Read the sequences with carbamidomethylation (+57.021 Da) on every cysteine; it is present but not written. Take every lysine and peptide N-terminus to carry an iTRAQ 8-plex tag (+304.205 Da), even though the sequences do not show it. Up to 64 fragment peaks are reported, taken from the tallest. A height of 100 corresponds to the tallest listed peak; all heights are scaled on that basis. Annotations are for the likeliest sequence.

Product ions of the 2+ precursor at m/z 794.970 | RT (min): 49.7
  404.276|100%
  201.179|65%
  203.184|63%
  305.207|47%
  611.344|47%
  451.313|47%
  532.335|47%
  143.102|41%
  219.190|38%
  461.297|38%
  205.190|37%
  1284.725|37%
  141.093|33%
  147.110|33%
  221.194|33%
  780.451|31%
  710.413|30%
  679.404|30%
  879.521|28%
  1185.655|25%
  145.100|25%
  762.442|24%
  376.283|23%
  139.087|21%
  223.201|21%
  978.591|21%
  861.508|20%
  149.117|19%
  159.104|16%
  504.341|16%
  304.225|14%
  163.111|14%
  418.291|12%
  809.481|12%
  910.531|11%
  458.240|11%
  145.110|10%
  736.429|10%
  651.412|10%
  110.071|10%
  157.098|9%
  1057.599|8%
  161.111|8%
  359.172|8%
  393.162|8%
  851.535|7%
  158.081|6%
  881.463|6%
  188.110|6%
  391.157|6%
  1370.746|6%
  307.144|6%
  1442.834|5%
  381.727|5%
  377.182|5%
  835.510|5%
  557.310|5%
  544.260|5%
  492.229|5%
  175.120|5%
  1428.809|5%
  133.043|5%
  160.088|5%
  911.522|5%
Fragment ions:
y1	451.313
y2	611.344
y3	710.413
y4	809.481
y5	910.531
y6	1057.599
y8	1185.655
b1	404.276
b2	461.297
b3	532.335
b4	679.404
b5	780.451
b6	879.521
b7	978.591
b5-H2O	762.442
b6-H2O	861.508
a1	376.283
a3	504.341
a4	651.412
int VVC	359.172
int GAFT	377.182
imm. C(cam)	133.043
Match: VGAFTVVCK
Certainty: secure, 99%
Modified residues: only the fixed ones
Calculated mass: 1587.9268 Da
Matched intensity: 45%
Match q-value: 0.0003
Measured neutral mass: 1587.925 Da

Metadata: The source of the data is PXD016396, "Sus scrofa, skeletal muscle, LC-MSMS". Sample source (organism): Sus scrofa domesticus. Conditions of this sample: run type: fraction series; strain: Duroc x Landrace x Large White crossbred; material: longissimus dorsi skeletal muscle; multiplexed diets: control (1.31% lysine), lysine deficiency (0.83% lysine), lysine rescue, pooled reference; fraction: 8. The peptides come from proteins digested with trypsin. Run on Orbitrap Fusion, fragmented with HCD.